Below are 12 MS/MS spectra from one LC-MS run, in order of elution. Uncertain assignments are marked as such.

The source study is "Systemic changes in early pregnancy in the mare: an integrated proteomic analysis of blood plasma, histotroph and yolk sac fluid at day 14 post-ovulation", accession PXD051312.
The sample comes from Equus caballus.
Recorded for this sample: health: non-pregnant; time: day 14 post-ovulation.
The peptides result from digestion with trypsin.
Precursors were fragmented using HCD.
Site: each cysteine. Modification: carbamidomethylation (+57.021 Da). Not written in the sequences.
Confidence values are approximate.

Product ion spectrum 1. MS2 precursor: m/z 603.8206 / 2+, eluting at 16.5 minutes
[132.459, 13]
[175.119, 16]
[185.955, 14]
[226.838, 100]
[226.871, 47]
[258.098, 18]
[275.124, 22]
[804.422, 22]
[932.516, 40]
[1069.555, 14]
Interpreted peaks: y1 +R 175.119; y7 804.422; y8 +K 932.516; b2 +HH 275.124
Plausible peptides:
1) HHKDSNSLIR [high, 90%]
Error: +0.1 ppm
From protein: Fibrinogen alpha chain (FGA, A0A3Q2HTG2)
Taxon: Equus caballus
Residues the ladder does not order: D4-I9

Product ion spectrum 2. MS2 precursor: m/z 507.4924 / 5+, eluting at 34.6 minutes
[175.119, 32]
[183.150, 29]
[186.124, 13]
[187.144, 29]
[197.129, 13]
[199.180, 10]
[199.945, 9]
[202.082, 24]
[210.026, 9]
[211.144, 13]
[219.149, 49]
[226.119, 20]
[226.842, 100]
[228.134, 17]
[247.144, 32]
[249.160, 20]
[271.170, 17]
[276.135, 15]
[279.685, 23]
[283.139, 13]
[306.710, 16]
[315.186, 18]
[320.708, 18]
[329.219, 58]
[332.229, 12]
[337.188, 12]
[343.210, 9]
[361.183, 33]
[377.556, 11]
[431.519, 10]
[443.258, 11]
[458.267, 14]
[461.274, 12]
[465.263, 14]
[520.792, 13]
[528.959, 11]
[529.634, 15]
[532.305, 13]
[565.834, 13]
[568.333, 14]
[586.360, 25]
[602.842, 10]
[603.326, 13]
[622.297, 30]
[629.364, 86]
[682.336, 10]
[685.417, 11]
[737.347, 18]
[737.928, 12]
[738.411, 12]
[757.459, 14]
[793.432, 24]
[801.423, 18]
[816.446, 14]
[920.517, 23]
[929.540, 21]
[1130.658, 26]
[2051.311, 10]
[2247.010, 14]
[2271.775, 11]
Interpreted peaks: y5 532.305; y6 +P 629.364; y6^2+ 315.186; y7 +K 757.459; y8 +Y 920.517; y10 +PI 1130.658; y10^2+ 565.834; y10^3+ 377.556; y13^2+ +TDK 737.928; b5 586.360; b6 +V 685.417; b6^2+ 343.210; y3-H2O 329.219; y4-NH3 458.267; y14-NH3^2+ 793.432; b4-H2O^2+ 228.134; int(PGQ) 283.139
Plausible peptides:
1) KKESLVFVQTDKPIYKPGQTVK [high, 90%]
Error: -2.3 ppm
From protein: Alpha-2-macroglobulin (A2M, F6RI47)
Taxon: Equus caballus
Residues the ladder does not order: K1-L5, F7-Q9, T10-K12, P13-I14, G18-K22

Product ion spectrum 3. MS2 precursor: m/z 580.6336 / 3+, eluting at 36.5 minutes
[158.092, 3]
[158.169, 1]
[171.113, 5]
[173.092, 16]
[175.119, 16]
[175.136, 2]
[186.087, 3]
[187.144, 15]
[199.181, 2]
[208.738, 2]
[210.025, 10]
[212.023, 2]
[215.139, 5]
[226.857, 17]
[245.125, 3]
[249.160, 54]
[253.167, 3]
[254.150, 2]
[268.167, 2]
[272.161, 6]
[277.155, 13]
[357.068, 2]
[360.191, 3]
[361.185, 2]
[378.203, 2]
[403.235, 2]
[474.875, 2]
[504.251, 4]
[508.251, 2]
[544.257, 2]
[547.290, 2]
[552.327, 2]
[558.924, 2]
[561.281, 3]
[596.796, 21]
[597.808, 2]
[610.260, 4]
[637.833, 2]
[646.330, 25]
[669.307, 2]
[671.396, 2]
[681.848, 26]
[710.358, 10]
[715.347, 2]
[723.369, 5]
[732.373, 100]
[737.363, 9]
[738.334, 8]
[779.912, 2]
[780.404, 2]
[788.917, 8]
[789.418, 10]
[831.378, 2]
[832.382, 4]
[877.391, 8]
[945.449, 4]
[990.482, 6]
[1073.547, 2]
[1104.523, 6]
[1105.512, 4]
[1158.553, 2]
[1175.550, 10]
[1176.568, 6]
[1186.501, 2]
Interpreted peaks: y1 +R 175.119; y5 610.260; y8^2+ +LRQ 504.251; y9^2+ +N 561.281; y10^2+ +A 596.796; y11^2+ +V 646.330; y12^2+ +A 681.848; y13^2+ +T 732.373; y14^2+ +L 788.917; b2 +YL 277.155; b3 +T 378.203; y1-NH3 158.092; y2-NH3 245.125; y7-NH3 877.391; y8-NH3 990.482; y9-NH3 1104.523; y10-NH3 1175.550; y13-H2O^2+ 723.369; y14-H2O^2+ 779.912; y14-NH3^2+ 780.404; b3-H2O 360.191; a2 249.160; int(AV) 171.113; int(TA) 173.092; int(AN) 186.087; int(LT-CO) 187.144; int(LT) 215.139; int(TAV-H2O) 254.150; int(TAV) 272.161; y14^2+ 13C 789.418
Plausible peptides:
1) YLTAVANLRQCSTSR [very high, 99%]
Error: +0.3 ppm
From protein: Serotransferrin (TF, P27425)
Taxon: Equus caballus
Residues the ladder does not order: L8-Q10, C11-S14

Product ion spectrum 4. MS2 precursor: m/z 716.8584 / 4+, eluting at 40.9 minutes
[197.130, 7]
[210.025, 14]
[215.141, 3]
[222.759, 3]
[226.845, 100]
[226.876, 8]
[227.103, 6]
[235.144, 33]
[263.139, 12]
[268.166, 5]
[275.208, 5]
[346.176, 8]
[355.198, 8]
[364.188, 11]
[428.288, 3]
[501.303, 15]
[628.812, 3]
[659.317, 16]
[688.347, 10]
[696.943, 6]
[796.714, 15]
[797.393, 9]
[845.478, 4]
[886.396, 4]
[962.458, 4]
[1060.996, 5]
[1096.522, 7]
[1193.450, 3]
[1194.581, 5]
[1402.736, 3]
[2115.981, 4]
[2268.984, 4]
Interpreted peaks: y2 +KK 275.208; y4 +PE 501.303; y8 845.478; y12 1402.736; y18^2+ 1060.996; y19^2+ +A 1096.522; y21^2+ +PV 1194.581; y21^3+ 796.714; b2 +YV 263.139; b3 +T 364.188; y11-H2O^2+ 628.812; b3-H2O 346.176; a2 235.144; int(PVA) 268.166; int(PEK) 355.198
Plausible peptides:
1) YVTLPVADQDTCVKHYEGSTVPEKK [high, 90%]
Error: -0.6 ppm
From protein: Haptoglobin (LOC100067869, F6XWM5)
Taxon: Equus caballus
Residues the ladder does not order: Y1-V2, P5-V6, D8-V13, K14-E17, G18-V21, P22-E23

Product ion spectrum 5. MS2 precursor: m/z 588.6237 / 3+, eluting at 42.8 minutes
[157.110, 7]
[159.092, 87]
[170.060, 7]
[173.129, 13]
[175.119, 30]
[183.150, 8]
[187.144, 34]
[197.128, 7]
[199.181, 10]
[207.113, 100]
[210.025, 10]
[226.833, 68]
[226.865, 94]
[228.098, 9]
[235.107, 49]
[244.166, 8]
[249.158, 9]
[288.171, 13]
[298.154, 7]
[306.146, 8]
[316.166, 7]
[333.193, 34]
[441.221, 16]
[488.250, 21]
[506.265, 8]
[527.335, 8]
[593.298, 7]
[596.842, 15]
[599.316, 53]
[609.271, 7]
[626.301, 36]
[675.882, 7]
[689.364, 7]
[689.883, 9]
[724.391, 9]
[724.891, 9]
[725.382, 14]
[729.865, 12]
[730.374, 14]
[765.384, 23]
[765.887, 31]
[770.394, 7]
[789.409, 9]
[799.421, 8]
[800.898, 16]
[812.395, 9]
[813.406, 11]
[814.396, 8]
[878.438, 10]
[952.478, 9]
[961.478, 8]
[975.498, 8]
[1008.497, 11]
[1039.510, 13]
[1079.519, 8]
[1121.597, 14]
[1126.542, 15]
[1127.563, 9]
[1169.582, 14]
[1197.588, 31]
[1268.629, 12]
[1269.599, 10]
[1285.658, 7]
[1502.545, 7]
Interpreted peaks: y2 +WK 333.193; y9 1121.597; y12^2+ +SSY 729.865; y13^2+ +A 765.384; y14^2+ +A 800.898; b2 +YA 235.107; b3 +A 306.146; y2-NH3 316.166; a2 207.113; immonium W 159.092; y13^2+ 13C 765.887
Plausible peptides:
1) YAASSYLTRTSTEWK [high, 90%]
Error: -1.9 ppm
Residues the ladder does not order: S4-Y6, L7-E13, W14-K15
Probably mixed in: RVVEDPQRVLWCSVGQHER/4 at m/z 588.30, with y1 175.119; y3 441.221; b5 599.316; y5 626.301; y7 812.395

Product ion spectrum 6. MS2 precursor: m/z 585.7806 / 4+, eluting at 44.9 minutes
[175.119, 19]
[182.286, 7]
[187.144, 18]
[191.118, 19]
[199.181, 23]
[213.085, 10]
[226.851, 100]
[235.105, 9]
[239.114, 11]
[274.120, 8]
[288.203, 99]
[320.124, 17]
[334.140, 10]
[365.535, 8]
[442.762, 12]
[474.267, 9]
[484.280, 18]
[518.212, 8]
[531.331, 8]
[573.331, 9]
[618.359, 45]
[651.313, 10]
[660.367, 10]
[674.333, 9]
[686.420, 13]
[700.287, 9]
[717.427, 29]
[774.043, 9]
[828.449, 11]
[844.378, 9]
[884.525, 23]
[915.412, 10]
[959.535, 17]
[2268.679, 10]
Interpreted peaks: y1 +R 175.119; y2 +L 288.203; y4 +KD 531.331; y5 +S 618.359; y6 +V 717.427; y8 +NQ 959.535; y18^3+ 674.333; b3 +GDF 320.124; y7-NH3 828.449; int(DFA) 334.140
Plausible peptides:
1) GDFADAGNRDNTFNQVSKDLR [high, 90%]
Error: +1.8 ppm
From protein: Fibrinogen alpha chain (FGA, A0A3Q2HTG2)
Taxon: Equus caballus
Residues the ladder does not order: G1-F3, A4-F13, N14-Q15, K18-D19

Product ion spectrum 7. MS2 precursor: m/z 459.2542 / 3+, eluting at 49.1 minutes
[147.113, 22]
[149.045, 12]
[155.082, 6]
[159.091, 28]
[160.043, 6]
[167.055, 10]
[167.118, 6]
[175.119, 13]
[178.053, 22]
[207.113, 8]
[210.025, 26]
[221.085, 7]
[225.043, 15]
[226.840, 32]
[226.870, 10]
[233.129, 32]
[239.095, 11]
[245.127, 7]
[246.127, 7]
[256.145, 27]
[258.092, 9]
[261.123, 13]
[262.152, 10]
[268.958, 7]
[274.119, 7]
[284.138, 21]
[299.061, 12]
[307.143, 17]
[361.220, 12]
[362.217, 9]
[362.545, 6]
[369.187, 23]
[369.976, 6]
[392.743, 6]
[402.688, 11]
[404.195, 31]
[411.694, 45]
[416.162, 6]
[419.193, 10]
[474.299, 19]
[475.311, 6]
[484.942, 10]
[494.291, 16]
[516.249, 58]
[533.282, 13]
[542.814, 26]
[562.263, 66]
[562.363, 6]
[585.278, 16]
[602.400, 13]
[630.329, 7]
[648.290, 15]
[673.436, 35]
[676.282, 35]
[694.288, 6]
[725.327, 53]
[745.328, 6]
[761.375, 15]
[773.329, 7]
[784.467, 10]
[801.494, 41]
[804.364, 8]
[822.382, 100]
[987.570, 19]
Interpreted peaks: y1 +R 175.119; y2 +S 262.152; y3 +V 361.220; y4 +L 474.299; y5 +K 602.400; y6 +A 673.436; y7 +Q 801.494; y8 +W 987.570; y8^2+ 494.291; y9^2+ +P 542.814; y9^3+ 362.217; y2-NH3 245.127; y7-NH3 784.467; b3-H2O 274.119; immonium W 159.091
Plausible peptides:
1) GSFPWQAKLVSR [very high, 99%]
Error: -0.0 ppm
From protein: Haptoglobin (LOC100067869, F6XWM5)
Taxon: Equus caballus
Residues the ladder does not order: G1-F3

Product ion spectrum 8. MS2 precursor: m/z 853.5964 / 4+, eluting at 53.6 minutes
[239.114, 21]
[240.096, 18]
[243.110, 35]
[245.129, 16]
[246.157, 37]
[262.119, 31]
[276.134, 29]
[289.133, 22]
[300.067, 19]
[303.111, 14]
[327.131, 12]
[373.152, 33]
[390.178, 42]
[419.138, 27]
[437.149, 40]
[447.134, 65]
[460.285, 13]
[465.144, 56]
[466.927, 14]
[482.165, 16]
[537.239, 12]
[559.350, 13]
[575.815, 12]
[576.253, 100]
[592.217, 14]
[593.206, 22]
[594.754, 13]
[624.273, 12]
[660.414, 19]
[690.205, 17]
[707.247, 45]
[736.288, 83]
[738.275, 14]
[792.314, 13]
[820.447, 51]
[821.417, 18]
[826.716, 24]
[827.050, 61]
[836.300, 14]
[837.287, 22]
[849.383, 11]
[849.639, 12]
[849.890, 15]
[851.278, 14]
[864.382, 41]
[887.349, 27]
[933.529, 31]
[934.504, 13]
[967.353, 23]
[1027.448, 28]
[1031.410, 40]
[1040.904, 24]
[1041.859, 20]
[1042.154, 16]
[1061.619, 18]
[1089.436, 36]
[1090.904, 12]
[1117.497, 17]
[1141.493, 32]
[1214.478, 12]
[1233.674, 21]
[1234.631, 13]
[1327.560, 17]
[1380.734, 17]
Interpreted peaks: y5 576.253; y6 +C 736.288; y7 +K 864.382; y8 +Y 1027.448; y9 +N 1141.493; y10 +W 1327.560; y14^2+ 887.349; y15^2+ +C 967.353; y16^2+ +F 1040.904; y17^2+ +P 1089.436; b2-H2O 239.114; b2-NH3 240.096; b3-NH3 327.131; b9-NH3 1031.410; int(SDED) 447.134
Plausible peptides:
1) QQSACKETDWPFCSDEDWNYKCPSGCR [high, 90%]
Error: +2.3 ppm
From protein: Fibrinogen alpha chain (FGA, A0A3Q2HTG2)
Taxon: Equus caballus
Residues the ladder does not order: Q1-W10, S14-D17, P23-R27

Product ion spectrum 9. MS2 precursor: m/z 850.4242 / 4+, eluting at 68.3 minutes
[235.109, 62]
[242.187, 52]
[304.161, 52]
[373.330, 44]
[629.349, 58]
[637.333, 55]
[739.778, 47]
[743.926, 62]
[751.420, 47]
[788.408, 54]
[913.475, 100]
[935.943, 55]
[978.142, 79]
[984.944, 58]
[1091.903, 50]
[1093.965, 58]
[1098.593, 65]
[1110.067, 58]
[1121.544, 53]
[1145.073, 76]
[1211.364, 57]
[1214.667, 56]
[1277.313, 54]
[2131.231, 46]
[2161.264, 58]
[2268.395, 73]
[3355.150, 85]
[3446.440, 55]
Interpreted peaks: y5 637.333; y7 +YL 913.475; y9 +GK 1098.593; y12^2+ +KFL 743.926; y19^2+ 1145.073; b2 +LK 242.187
Plausible peptides:
1) LKPEPDAQCAAFQEDPDKFLGKYLYEVAR [low, 60%]

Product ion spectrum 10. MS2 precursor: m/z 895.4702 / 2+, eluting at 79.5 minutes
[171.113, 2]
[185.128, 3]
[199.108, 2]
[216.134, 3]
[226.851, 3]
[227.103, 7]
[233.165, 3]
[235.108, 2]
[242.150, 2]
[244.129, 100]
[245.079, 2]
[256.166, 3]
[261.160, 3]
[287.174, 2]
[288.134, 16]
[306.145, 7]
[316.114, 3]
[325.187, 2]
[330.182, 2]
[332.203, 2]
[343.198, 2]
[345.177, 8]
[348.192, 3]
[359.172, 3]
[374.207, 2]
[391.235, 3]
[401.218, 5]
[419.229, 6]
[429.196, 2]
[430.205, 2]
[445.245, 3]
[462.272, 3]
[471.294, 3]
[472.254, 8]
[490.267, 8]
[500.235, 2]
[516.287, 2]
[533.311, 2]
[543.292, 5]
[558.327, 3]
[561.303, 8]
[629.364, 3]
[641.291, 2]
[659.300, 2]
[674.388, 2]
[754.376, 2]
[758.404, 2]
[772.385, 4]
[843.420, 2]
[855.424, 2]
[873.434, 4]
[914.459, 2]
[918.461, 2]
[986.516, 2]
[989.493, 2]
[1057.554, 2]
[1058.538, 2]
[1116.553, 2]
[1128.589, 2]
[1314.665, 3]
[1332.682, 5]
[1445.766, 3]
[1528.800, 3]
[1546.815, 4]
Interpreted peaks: y2 +PQ 244.129; y3 +T 345.177; y10 1116.553; b3 +ASF 306.145; b4 +L 419.229; b5 +A 490.267; b6 +A 561.303; b7 +I 674.388; b9 +DE 918.461; b10 +A 989.493; b13 +SKQ 1332.682; b14 +L 1445.766; b15 +T 1546.815; y2-NH3 227.103; b3-H2O 288.134; b4-H2O 401.218; b5-H2O 472.254; b6-H2O 543.292; b13-H2O 1314.665; b15-H2O 1528.800; a4 391.235; a5 462.272; a6 533.311; int(TP-CO) 171.113; int(LA) 185.128; int(TP) 199.108; int(SK) 216.134; int(FL-CO) 233.165; int(SF) 235.108; int(QL) 242.150; int(DE) 245.079; int(LAA) 256.166; int(FL) 261.160; int(ASK) 287.174; int(DEA) 316.114; int(QLT-H2O) 325.187; int(SFL-H2O) 330.182; int(QLT) 343.198; int(SFL) 348.192; int(AIDE) 429.196; int(KQLT) 471.294
Plausible peptides:
1) ASFLAAIDEASKQLTPQ [very high, 99%]
Error: +0.0 ppm
From protein: Apolipoprotein A-I (APOA1, A0A9L0RR06)
Taxon: Equus caballus
Residues the ladder does not order: A1-F3, D8-E9, S11-Q13, P16-Q17

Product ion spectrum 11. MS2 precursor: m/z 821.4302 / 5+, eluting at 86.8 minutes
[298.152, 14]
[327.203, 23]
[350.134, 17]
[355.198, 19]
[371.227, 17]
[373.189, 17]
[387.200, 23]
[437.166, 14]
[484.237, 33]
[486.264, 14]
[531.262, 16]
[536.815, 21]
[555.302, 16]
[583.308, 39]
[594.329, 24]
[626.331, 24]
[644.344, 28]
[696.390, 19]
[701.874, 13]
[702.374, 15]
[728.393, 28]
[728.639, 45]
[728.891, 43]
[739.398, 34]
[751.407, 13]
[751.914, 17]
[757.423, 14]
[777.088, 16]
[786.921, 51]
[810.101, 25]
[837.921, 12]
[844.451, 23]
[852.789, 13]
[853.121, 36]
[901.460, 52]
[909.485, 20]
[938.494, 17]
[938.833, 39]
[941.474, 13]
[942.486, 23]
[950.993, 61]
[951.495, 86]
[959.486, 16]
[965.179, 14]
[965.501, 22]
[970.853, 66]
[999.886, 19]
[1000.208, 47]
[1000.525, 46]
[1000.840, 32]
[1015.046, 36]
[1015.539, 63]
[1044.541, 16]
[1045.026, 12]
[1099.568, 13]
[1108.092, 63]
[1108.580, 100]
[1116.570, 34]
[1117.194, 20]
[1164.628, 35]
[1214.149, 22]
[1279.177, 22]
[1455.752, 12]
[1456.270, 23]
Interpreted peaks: y9^2+ 536.815; y10^2+ +D 594.329; y12^2+ +TN 701.874; y13^2+ +V 751.407; y14^2+ +A 786.921; y16^2+ +ND 901.460; y17^2+ +V 950.993; y18^2+ +K 1015.046; y19^2+ +W 1108.092; y20^2+ +I 1164.628; y21^2+ +V 1214.149; y22^3+ +E 852.789; y24^3+ +GL 909.485; y25^3+ +S 938.494; y26^2+ +P 1455.752; y26^3+ 970.853; b4 371.227; b5 +C 531.262; b6 +L 644.344; b7 +I 757.423; b8 +S 844.451; b9 +D 959.486; y17-NH3^2+ 942.486; y19-NH3^2+ 1099.568; b6-H2O 626.331; b9-H2O 941.474; int(SDF) 350.134; int(PSGL) 355.198; int(VCL) 373.189; int(SDFS) 437.166; int(PSGLE) 484.237; int(PSGLEV) 583.308; y12^2+ 13C 702.374; y13^2+ 13C 751.914; y22^3+ 13C 853.121; y25^3+ 13C 938.833; y17^2+ 13C 951.495
Plausible peptides:
1) ATVVCLISDFSPSGLEVIWKVNDAVTNDRVQTTRPSK [very high, 99%]
Error: -0.3 ppm
Residues the ladder does not order: A1-V4, F10-S11, G14-L15, N22-D23, T26-N27, R29-K37

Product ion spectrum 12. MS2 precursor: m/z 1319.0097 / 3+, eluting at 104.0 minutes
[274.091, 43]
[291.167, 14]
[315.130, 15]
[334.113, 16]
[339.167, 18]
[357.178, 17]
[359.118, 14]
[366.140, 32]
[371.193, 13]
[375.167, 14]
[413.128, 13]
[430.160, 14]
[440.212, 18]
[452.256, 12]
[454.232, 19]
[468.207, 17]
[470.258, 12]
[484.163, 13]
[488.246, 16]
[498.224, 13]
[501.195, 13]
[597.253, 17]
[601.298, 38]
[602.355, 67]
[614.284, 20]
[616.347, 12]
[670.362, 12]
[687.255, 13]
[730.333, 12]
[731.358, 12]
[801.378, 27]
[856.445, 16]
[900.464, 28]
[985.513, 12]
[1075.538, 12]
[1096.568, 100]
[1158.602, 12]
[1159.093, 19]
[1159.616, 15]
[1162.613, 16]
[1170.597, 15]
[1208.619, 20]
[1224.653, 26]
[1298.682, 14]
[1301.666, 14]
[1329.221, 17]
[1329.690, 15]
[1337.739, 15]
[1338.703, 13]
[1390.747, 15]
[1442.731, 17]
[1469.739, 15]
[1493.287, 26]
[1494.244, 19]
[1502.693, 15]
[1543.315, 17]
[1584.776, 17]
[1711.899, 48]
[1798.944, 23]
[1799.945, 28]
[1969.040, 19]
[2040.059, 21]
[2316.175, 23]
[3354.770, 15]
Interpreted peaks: y3 +GSK 291.167; y4 +Y 454.232; y5 +F 601.298; y6 +E 730.333; y7 +A 801.378; y8 +V 900.464; y10 +PV 1096.568; y11 +K 1224.653; y12 +L 1337.739; y15 +PYN 1711.899; y15^2+ 856.445; y16 +S 1798.944; y18 +GL 1969.040; y19 +A 2040.059; y21 +FE 2316.175; y21^2+ 1158.602; y27^2+ 1442.731; y28^2+ +T 1493.287; b4 371.193; b6 +NE 614.284; b33 3354.770; b5-NH3 468.207; b6-NH3 597.253; b29-H2O^2+ 1469.739; int(NEA) 315.130; int(ADAV) 357.178; int(DNE) 359.118; int(PYN) 375.167; int(ADNE) 430.160; int(PYNLK) 616.347; y21^2+ 13C 1159.093; y16 13C 1799.945
Plausible peptides:
1) AIADNEADAVTLDAGLVFEAGLSPYNLKPVVAEFYGSK [high, 90%]
Error: +3.4 ppm
From protein: Serotransferrin (TF, P27425)
Taxon: Equus caballus
Residues the ladder does not order: A1-D4, N5-E6, A7-V10, L12-V17, F18-E19, G21-L22, P24-N26, P29-V30, G36-K38